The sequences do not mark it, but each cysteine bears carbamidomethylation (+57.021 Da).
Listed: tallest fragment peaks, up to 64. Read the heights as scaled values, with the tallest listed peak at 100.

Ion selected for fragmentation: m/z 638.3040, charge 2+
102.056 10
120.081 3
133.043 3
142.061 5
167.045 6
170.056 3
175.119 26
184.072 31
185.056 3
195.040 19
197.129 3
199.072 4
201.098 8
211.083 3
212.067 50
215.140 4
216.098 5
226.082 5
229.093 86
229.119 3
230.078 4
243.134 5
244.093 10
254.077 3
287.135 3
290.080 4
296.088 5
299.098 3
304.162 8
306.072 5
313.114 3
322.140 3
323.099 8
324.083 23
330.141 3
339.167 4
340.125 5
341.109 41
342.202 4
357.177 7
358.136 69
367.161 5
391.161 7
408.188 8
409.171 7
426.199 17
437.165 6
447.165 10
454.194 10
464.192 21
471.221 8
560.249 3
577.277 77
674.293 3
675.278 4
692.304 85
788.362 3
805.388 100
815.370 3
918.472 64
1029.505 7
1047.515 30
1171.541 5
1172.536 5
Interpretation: NNELLDLCER
Probability: 0.99
Calculated mass: 1274.5925 Da; Bonds covered: 8 of 9; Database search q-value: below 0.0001; Species: Homo sapiens; Observed mass: 1274.593 Da; Termini: one end was not made by the enzyme; Residues whose order the peaks leave open: none
Peak identities: y1 (175.12), y2 (304.16), y3 (464.19), y4 (577.28), y5 (692.30), y6 (805.39), y7 (918.47), y8 (1047.52), b2 (229.09), b3 (358.14), b4 (471.22), y2-NH3 (287.14), y3-NH3 (447.17), y4-NH3 (560.25), y5-H2O (674.29), y5-NH3 (675.28), y6-NH3 (788.36), y8-H2O (1029.51), b2-H2O (211.08), b2-NH3 (212.07), b3-H2O (340.13), b3-NH3 (341.11), b4-NH3 (454.19), a2 (201.10), a3 (330.14), int. EL-CO (215.14), int. NE-CO (216.10), int. NE-H2O (226.08), int. LD (229.12), int. EL (243.13), int. NE (244.09), int. CE (290.08), int. NEL-H2O (339.17), int. LLD (342.20), int. NEL (357.18), immonium E (102.06), immonium C(cam) (133.04)

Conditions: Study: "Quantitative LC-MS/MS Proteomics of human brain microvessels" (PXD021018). Derived from Homo sapiens. Sample conditions: material: brain microvessels; extract: tryptic peptides (FASP). Enzyme used for proteolysis: trypsin. Spectra from Q Exactive HF, fragmentation method HCD.